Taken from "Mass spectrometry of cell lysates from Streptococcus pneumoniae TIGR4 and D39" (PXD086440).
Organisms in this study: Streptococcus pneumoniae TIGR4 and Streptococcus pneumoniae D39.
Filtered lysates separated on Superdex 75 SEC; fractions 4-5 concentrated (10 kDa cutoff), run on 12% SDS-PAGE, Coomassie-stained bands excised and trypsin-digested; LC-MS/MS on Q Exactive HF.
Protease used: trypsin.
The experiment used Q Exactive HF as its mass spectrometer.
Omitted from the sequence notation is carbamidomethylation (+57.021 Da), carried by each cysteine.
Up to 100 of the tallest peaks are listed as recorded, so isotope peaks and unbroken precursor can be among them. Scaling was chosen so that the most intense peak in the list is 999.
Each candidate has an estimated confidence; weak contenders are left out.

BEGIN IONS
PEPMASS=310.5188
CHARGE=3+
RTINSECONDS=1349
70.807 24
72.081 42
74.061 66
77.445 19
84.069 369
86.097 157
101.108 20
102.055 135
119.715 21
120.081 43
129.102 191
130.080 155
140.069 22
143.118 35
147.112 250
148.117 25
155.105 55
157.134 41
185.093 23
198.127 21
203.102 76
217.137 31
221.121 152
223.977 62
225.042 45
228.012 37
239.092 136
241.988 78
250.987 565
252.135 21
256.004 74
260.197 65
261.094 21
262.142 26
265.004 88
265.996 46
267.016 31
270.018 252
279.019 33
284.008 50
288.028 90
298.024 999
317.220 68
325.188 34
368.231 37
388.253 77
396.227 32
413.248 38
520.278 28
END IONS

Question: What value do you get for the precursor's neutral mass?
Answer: M = (m/z − 1.00728) × 3 = 928.535 Da.

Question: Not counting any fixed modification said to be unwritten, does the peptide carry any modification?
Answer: No reportable modification.

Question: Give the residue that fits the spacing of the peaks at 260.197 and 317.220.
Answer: Here the gap is 57.023, a match for glycine (G) with its residue mass of 57.021.

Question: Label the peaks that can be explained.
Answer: 147.11 y1 | 74.06 y1(2+) | 260.20 y2 | 317.22 y3 | 388.25 y4 | 413.25 b4 | 129.10 y1-H2O | 325.19 b3-NH3 | 396.23 b4-NH3 | 198.13 b4-H2O(2+) | 101.11 a1 | 72.08 immonium V | 86.10 immonium L/I | 102.06 immonium E | 148.12 y1 M+1

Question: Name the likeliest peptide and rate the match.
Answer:
- KVNAEAGLK (very strong)

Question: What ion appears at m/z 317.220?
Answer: The identity of the m/z 317.220 peak is y3: the last 3 residues (GLK), charge 1+.

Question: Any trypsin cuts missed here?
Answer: After K1; 1 in total.

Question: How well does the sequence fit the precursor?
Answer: m/z calculated: 310.5187. Resulting error: +0.4 ppm.